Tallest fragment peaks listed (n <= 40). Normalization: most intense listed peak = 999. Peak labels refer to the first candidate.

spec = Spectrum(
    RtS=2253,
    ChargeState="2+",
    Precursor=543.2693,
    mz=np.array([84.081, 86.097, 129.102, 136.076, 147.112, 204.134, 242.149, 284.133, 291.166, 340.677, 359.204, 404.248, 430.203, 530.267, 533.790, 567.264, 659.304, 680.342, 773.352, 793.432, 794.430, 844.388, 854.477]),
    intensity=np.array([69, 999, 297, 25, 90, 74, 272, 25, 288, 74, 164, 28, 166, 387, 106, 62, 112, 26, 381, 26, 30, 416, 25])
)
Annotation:
immonium L/I: 86.097
b3: 242.149
y3: 359.204
y5: 530.267
y6: 659.304
y7: 773.352
y8: 844.388
Rank 1: AGIANEGNPSR
Chance of being right: 0.99
Modified residues: none | Chemical formula: C43H72N16O17 | Calculated monoisotopic mass: 1084.5261 Da | Precursor mass error: -1.9 ppm | Matched intensity: 66% | Bonds covered: 5 of 10 | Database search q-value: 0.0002 | Measured neutral mass: 1084.524 Da | Order not fixed by the main ion series: A1-I3, G7-N8, P9-R11
Likely also present: RGTDHLLSGK (2+, m/z 542.30): y1 147.112, y2 204.134, y3 291.166, y4 404.248, b4 430.203, b5 567.264, b6 680.342, b7 793.432

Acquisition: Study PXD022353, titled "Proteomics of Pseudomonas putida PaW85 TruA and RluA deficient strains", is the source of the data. Organism of origin: Pseudomonas putida KT2440. The proteins had been digested by trypsin. Spectra from LTQ Orbitrap XL.